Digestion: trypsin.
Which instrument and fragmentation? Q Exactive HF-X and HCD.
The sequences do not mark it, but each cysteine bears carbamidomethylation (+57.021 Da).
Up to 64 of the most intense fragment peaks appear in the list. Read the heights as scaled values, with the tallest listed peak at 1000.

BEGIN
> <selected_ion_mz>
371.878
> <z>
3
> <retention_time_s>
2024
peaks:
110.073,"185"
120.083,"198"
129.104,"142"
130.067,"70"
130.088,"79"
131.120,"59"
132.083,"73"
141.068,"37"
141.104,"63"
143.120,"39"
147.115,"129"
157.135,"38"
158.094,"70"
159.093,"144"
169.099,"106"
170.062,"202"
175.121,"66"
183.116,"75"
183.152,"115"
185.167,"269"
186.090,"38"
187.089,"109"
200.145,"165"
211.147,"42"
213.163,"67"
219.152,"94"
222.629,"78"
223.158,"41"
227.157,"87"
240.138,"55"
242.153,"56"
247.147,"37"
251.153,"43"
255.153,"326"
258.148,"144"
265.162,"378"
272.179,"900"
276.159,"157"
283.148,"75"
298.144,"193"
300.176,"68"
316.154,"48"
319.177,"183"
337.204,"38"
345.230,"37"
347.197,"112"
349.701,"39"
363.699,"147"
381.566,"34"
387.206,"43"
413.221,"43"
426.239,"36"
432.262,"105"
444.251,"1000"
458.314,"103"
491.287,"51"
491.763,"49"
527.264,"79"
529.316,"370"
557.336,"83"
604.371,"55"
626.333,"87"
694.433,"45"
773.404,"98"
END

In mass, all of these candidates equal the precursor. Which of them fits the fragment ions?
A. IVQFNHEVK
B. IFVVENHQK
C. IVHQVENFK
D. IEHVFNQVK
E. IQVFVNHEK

Chosen: E (IQVFVNHEK). b and y ion matches: 5 for A, 1 for B, 2 for C, 3 for D and 8 for E.

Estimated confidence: 99%
Ions assigned: 110.073: Imm-H; 120.083: Imm-F; 129.104: y1-H2O; 130.088: y1-NH3; 147.115: y1; 242.153: b2; 258.148: y2-H2O; 276.159: y2; 387.206: y6++; 413.221: y3; 491.763: y8-H2O++; 527.264: y4; 626.333: y5; 773.404: y6